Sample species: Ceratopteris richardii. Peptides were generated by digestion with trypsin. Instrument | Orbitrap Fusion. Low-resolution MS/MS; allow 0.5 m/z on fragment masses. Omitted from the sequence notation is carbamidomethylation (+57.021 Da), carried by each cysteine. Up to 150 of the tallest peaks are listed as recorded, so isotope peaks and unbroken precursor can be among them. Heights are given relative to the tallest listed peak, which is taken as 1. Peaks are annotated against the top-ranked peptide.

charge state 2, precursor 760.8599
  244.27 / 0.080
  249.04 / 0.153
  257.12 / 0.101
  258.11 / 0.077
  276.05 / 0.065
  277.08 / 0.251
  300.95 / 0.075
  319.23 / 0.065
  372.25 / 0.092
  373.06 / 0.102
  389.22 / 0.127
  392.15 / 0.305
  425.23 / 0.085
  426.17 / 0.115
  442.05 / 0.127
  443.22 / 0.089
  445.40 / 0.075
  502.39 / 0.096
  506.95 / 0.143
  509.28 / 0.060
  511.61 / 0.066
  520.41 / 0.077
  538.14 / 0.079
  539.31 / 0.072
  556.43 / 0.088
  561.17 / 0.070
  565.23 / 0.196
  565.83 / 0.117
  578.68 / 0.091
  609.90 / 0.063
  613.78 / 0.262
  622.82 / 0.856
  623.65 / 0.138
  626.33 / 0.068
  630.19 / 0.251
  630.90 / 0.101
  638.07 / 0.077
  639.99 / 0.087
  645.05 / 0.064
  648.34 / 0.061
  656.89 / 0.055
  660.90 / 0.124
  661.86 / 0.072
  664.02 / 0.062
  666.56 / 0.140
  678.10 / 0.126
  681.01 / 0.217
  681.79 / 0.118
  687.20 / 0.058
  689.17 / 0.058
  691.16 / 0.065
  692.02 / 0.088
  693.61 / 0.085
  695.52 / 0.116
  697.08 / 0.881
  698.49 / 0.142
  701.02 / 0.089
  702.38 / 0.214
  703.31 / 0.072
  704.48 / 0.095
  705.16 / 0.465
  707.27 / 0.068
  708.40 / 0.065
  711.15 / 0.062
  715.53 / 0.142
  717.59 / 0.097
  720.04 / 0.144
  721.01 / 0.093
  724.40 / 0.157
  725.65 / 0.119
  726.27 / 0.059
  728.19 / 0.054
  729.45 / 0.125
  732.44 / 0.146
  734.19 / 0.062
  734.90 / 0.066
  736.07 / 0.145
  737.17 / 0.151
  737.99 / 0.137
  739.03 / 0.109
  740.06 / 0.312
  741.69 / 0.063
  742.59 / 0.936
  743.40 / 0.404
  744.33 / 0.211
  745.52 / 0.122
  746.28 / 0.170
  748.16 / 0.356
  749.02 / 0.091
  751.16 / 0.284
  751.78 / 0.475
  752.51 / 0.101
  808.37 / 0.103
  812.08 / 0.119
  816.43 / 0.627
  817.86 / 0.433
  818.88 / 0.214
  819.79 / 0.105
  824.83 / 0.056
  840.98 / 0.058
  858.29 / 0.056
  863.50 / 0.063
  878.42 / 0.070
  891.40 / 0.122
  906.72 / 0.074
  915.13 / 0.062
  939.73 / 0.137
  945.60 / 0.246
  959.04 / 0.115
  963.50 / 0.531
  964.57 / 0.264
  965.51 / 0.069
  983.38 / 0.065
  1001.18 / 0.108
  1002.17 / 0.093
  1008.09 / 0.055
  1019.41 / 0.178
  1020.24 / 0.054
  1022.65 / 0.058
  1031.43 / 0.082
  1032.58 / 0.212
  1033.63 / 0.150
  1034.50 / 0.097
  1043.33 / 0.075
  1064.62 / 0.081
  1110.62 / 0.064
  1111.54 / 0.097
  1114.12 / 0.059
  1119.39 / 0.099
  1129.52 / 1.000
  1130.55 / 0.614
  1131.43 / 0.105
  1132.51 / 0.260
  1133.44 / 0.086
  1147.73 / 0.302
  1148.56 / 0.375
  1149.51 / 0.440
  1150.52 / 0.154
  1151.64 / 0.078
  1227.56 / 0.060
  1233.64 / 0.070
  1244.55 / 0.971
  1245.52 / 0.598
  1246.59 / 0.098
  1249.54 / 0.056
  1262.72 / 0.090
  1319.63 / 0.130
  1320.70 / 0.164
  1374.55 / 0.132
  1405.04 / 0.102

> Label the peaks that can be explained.
m/z 1129.52: y11
m/z 1244.55: y12
m/z 622.82: y12^2+
m/z 816.43: y8
m/z 1130.55: y11 M+1
m/z 751.78: precursor-H2O^2+
m/z 705.16: b6
m/z 392.15: b3
m/z 1132.51: b11
m/z 277.08: b2
m/z 1032.58: y10
m/z 565.23: y11^2+
m/z 1019.41: b10
m/z 249.04: a2
m/z 1033.63: y10 M+1
m/z 1374.55: b13
m/z 389.22: y3
m/z 891.40: b8
m/z 1111.54: y11-H2O
m/z 502.39: y4
m/z 1133.44: b11 M+1
m/z 276.05: y2
m/z 687.20: b6-H2O
m/z 1020.24: b10 M+1

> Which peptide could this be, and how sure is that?
FEDPSEGEGALIEK
Conf.: 99%
Other possibilities: none in contention

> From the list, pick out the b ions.
b2, b3, b6, b8, b10, b11 and b13.